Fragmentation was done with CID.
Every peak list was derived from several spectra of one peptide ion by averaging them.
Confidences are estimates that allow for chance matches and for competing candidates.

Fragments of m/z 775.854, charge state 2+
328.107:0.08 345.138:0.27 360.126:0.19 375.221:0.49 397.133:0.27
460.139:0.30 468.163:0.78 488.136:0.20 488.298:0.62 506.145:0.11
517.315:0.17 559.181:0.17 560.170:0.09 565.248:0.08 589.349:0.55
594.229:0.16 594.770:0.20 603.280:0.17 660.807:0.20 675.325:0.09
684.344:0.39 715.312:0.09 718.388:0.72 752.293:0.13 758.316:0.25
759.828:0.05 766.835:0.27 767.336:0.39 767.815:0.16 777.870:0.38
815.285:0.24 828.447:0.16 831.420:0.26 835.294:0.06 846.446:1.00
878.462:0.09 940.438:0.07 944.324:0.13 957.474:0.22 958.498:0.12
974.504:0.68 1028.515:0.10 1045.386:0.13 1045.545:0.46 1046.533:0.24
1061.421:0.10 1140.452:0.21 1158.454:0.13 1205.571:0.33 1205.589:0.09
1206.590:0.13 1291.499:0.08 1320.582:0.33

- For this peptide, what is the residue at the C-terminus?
  K (lysine).

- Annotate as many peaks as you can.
  y3 +DLK at 375.221, y4 +I at 488.298, y5 +T at 589.349, y6 +E at 718.388, y7 +Q at 846.446, y8 +Q at 974.504, y9 +A at 1045.545, y10 +C[Carbamidomethyl] at 1205.589, y10^2 at 603.280, y11 +D at 1320.582, y11^2 at 660.807, b4 at 506.145, b11 at 1291.499, y7-H2O at 828.447, y8-NH3 at 957.474, y9-NH3 at 1028.515, y10-NH3^2 at 594.770, b3-H2O at 328.107, b4-H2O at 488.136, b5-H2O at 559.181, b7-H2O at 815.285, b8-H2O at 944.324, b9-H2O at 1045.386, b10-H2O at 1158.454, precursor-H2O^2 at 766.835, precursor-NH3^2 at 767.336, int. C[Carbamidomethyl]AQ at 360.126, y9 13C at 1046.533, y10 13C at 1206.590

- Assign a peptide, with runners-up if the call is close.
  ETDC[Carbamidomethyl]AQQETIDLK
Confidence: 99%
Alternatives: none in contention

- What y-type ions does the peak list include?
  y3, y4, y5, y6, y7, y8, y9, y10 and y11.

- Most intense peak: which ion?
  The peak at m/z 846.446 is y7: the last 7 residues (QETIDLK), charge 1+.

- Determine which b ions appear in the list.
  b4 and b11.

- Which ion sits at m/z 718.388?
  mz=718.388; ion=y6; description=the last 6 residues (ETIDLK), charge 1+